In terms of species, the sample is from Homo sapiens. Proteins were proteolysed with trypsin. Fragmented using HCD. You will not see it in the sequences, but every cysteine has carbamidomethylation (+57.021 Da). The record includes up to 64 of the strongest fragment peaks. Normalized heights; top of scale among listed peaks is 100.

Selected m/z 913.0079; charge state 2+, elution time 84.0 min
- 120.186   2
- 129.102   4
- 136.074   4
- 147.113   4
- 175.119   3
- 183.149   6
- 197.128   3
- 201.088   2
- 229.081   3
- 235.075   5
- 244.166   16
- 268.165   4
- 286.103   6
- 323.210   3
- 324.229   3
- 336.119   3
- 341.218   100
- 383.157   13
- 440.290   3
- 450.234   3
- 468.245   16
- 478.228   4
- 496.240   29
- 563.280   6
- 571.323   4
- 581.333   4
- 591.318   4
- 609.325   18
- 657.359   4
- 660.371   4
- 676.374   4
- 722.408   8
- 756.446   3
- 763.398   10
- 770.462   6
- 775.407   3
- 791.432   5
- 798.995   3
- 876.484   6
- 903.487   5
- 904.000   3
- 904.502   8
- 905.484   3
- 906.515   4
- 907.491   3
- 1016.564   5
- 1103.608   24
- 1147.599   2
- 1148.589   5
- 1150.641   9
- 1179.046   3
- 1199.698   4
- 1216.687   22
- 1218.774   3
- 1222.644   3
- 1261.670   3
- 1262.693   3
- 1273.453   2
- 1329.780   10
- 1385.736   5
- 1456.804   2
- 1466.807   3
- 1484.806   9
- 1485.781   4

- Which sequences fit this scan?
    [Acetyl]-DAGPLLISLKDGYVPPK	99%

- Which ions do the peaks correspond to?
  147.113 -> y(1) +K, 244.166 -> y(2) +P, 341.218 -> y(3) +P, 440.290 -> y(4) +V, 660.371 -> y(6) +GY, 775.407 -> y(7) +D, 903.487 -> y(8) +K, 1103.608 -> y(10) +SL, 1216.687 -> y(11) +I, 1329.780 -> y(12) +L, 770.462 -> y(14)++ +PL, 229.081 -> b(2) +[Acetyl]-DA, 286.103 -> b(3) +G, 383.157 -> b(4) +P, 496.240 -> b(5) +L, 609.325 -> b(6) +L, 722.408 -> b(7) +I, 1385.736 -> b(13), 1484.806 -> b(14) +V, 791.432 -> b(15)++ +P, 129.102 -> y(1)-H2O, 323.210 -> y(3)-H2O, 478.228 -> b(5)-H2O, 591.318 -> b(6)-H2O, 1466.807 -> b(14)-H2O, 201.088 -> a(2), 468.245 -> a(5), 581.333 -> a(6), 1456.804 -> a(14), 904.000 -> prec-H2O++, 904.502 -> prec-NH3++, 197.128 -> internal VP, 268.165 -> internal GPL, 324.229 -> internal PLL, 336.119 -> internal DGY, 136.074 -> imm Y

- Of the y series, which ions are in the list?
  y1, y2, y3, y4, y6, y7, y8, y10, y11, y12 and y14.